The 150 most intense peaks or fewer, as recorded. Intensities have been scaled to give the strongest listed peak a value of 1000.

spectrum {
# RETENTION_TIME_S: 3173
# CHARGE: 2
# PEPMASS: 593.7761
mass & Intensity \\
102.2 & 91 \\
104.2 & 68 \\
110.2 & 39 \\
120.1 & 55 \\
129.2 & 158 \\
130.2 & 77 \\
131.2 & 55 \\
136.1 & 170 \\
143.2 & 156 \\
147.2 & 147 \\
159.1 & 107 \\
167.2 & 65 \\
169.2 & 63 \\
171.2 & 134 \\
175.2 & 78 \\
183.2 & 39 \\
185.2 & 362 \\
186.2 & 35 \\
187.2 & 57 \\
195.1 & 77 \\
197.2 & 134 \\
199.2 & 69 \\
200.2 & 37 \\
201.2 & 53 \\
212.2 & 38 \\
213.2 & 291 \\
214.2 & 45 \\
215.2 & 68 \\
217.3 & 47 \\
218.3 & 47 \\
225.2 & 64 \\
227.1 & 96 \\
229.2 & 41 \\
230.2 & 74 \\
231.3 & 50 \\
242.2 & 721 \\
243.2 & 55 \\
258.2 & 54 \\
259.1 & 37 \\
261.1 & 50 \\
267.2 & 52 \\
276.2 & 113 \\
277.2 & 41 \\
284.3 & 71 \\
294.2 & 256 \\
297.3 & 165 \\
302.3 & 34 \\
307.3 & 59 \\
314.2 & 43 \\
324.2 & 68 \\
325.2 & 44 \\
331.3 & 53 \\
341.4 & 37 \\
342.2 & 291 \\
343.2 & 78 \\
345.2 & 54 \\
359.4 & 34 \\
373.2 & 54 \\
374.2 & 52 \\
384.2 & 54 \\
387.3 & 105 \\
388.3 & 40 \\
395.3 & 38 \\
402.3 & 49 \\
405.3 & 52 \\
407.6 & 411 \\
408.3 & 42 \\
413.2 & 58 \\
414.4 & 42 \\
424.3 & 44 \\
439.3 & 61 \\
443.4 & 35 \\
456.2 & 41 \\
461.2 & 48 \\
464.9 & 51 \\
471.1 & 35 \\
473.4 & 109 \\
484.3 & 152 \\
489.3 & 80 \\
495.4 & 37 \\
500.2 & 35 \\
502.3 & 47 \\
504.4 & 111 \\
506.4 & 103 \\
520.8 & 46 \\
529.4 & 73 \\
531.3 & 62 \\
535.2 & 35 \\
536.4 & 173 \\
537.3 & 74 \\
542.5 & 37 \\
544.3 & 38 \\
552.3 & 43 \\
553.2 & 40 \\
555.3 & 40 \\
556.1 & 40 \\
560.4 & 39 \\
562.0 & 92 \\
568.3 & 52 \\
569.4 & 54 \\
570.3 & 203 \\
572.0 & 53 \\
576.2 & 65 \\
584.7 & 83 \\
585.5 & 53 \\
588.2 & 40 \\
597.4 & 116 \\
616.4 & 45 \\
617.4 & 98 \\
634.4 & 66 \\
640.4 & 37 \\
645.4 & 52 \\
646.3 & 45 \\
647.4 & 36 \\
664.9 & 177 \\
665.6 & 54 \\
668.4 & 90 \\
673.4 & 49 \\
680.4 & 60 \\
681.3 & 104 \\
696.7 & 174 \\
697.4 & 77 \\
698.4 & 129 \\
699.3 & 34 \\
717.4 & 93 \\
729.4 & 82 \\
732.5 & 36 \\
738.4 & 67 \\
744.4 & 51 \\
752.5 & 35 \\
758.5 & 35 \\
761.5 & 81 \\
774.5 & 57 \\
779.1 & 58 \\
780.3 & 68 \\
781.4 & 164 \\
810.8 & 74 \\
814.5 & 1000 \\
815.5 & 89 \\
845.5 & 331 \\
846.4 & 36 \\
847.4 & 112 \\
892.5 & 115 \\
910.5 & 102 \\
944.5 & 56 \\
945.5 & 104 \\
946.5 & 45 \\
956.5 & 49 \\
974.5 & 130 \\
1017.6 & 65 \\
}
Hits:
- DPEFQYIM[+15.9949]K (prob. 99%)
Mods: oxidation on M8
Precursor neutral mass: 1185.538 Da
Annotated peaks: 185.2 a2 | 845.5 y6 | 213.2 b2 | 342.2 b3 | 294.2 y2 | 570.3 y4 | 536.4 y8^2 | 136.1 Imm-Y | 129.2 y1-18 | 147.2 y1 | 974.5 y7 | 698.4 y5 | 276.2 y2-18 | 681.3 y5-17 | 617.4 b5 | 584.7 precursor-18^2 | 489.3 b4 | 195.1 b2-18 | 324.2 b3-18 | 780.3 b6 | 120.1 Imm-F | 956.5 y7-18 | 314.2 a3 | 846.4 y6 iso1 | 699.3 y5 iso1

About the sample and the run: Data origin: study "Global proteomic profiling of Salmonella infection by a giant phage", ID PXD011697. Sample origin: Salmonella phage SPN3US. Conditions of this sample: material: cells; medium: M9CA medium with glucose. The peptides come from proteins digested with trypsin. Measured on Orbitrap Fusion Lumos. Expect fragment mass errors of up to 0.5 m/z.